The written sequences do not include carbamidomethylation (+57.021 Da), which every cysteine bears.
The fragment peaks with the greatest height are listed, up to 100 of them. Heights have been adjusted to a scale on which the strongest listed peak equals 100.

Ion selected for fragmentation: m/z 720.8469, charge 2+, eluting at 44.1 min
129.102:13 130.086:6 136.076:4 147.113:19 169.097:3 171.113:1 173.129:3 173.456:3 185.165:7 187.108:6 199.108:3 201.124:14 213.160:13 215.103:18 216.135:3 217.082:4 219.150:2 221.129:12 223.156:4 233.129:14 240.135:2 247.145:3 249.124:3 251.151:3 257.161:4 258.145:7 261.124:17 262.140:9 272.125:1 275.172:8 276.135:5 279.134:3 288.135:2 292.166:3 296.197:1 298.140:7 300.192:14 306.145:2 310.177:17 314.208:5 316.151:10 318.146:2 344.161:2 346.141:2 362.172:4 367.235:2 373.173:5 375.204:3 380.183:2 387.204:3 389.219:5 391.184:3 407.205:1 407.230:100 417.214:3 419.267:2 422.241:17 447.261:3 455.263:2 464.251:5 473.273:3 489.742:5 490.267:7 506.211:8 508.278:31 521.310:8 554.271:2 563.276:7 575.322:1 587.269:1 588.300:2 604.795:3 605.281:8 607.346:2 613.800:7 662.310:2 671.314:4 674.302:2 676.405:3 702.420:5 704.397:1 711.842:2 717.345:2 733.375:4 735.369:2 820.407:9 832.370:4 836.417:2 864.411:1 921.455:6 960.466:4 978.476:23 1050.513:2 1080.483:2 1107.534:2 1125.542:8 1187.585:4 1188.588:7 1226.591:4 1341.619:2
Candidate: VDTFGTSKVDEDK [0.99]
Modifications: none | Formula: C61H97N15O25 | Mass error: +0.9 ppm | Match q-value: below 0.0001 | Residues whose order the peaks leave open: none
Peaks accounted for: 147.113 (y1), 262.140 (y2), 391.184 (y3), 506.211 (y4), 605.281 (y5), 733.375 (y6), 820.407 (y7), 921.455 (y8), 978.476 (y9), 489.742 (y9++), 1125.542 (y10), 563.276 (y10++), 1226.591 (y11), 613.800 (y11++), 1341.619 (y12), 671.314 (y12++), 215.103 (b2), 316.151 (b3), 836.417 (b8), 1050.513 (b10), 129.102 (y1-H2O), 130.086 (y1-NH3), 373.173 (y3-H2O), 587.269 (y5-H2O), 960.466 (y9-H2O), 1107.534 (y10-H2O), 554.271 (y10-H2O++), 604.795 (y11-H2O++), 662.310 (y12-H2O++), 298.140 (b3-H2O), 187.108 (a2), 711.842 (precursor-H2O++), 288.135 (internal-TFG-H2O), 306.145 (internal-TFG)

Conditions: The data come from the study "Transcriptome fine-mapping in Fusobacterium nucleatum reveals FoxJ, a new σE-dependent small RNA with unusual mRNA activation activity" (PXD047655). Sampled organism(s): Fusobacterium nucleatum subsp. nucleatum ATCC 23726. Sample conditions: strain: ATCC 23726; material: cells; genome: NZ_CP028109.1. Enzyme: trypsin. Fragmentation was carried out by HCD, with Orbitrap Fusion as the instrument.